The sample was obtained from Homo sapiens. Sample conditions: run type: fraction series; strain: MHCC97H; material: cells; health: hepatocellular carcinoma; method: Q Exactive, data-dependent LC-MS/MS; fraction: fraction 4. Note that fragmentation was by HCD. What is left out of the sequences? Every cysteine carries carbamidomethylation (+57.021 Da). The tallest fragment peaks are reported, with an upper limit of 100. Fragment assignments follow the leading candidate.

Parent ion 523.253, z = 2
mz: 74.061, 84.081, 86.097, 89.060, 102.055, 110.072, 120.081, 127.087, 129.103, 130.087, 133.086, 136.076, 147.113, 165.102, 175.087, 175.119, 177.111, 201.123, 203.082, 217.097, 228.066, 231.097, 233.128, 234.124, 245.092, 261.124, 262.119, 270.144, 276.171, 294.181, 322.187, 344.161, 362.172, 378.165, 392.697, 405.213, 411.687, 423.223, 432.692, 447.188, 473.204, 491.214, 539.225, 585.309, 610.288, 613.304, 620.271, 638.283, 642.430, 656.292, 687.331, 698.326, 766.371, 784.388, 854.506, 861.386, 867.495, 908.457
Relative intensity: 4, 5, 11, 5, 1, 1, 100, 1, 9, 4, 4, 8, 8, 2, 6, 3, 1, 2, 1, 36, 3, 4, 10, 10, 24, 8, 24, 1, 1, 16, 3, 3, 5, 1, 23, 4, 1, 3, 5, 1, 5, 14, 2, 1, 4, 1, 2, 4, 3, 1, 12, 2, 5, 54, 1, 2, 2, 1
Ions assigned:
120.081,F immonium
784.388,y6
262.119,b2
245.092,b2-NH3
392.697,y6++
294.181,y2
491.214,internal PYTE
687.331,y5
234.124,a2
233.128,internal PY-CO
129.103,y1-H2O
147.113,y1
136.076,Y immonium
261.124,internal PY
84.081,K-NH3 immonium
362.172,internal PYT
766.371,y6-H2O
74.061,T immonium
638.283,internal PYTEF
130.087,y1-NH3
405.213,y3-H2O
231.097,internal TE
423.223,y3
344.161,internal PYT-H2O
378.165,internal TEF
276.171,y2-H2O
102.055,E immonium
Putative peptide: FNPYTEFK
Certainty: almost certain
Other contenders: -
Modifications: none
Intensity explained: 76%
Source protein: EF-hand domain-containing protein D2 (EFHD2, Q96C19)
Taxon: Homo sapiens
Neutral mass: 1044.491 Da
Residues whose order the peaks leave open: F1-N2, Y4-T5